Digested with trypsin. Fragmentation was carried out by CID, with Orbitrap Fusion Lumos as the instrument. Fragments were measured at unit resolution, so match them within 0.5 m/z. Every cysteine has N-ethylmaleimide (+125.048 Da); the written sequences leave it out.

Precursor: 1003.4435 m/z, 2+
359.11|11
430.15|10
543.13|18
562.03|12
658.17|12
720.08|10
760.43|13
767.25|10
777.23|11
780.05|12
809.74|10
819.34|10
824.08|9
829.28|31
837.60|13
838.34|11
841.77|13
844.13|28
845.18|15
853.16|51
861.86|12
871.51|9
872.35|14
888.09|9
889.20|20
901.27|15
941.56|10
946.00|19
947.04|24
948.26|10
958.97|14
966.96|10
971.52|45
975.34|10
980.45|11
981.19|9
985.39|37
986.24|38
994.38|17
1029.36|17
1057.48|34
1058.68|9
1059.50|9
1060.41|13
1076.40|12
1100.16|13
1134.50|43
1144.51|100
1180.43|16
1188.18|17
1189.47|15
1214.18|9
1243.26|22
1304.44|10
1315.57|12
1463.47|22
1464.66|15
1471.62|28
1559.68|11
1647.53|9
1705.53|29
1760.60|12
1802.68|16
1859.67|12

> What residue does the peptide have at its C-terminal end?
Lysine, symbol K.

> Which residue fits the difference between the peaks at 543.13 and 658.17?
It works out to 115.04, which fits aspartate (D) (residue mass 115.03).

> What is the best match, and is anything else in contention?
WNSM[+15.9949]CVSCGNDIALVK (99%)

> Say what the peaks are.
359.11 [y3]; 430.15 [y4]; 543.13 [y5]; 658.17 [y6]; 809.74 [y13^2]; 829.28 [y8]; 844.13 [b6-18]; 853.16 [y14^2]; 994.38 [precursor-18^2]; 1057.48 [y9]; 1144.51 [y10]; 1463.47 [b11]; 1464.66 [b11 13C]; 1471.62 [y12]; 1647.53 [b13]; 1705.53 [y14]; 1760.60 [b14]; 1802.68 [y15-17]; 1859.67 [b15]

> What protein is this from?
Chymotrypsin-like elastase family member 3B (Cela3b, Q9CQ52), residues 112 to 127.

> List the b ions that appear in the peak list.
b11, b13, b14 and b15.